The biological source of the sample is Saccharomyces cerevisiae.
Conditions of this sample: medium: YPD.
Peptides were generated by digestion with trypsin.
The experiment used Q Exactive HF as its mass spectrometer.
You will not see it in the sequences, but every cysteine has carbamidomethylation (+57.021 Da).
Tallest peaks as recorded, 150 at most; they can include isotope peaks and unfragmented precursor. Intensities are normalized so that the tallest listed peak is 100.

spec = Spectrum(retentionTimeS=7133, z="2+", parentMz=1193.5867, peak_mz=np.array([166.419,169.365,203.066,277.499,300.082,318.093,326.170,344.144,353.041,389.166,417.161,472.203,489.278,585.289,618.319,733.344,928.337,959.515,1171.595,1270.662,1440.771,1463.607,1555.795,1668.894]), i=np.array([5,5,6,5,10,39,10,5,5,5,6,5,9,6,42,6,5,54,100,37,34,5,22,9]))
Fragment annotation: 203.066: b2; 300.082: b3-H2O; 318.093: b3; 326.170: internal PDL; 344.144: internal DVE; 389.166: a4; 417.161: b4; 472.203: internal LDEN; 489.278: y4; 618.319: y5; 733.344: y6; 959.515: y8; 1171.595: y10; 1270.662: y11; 1440.771: y13; 1555.795: y14; 1668.894: y15
Sequences that fit: {"SDDVEATLDGLVPDLLDENISR": "firm, 99%"}
Modifications: none; Molecular formula: C100H164N26O41; Monoisotopic mass: 2385.1547 Da; Explained intensity: 92%; Cleavages seen: 12 of 21; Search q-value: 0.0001; Species: Saccharomyces cerevisiae; Residues whose order the peaks leave open: S1-D2, E5-T7, G10-L11, P13-D14, N19-R22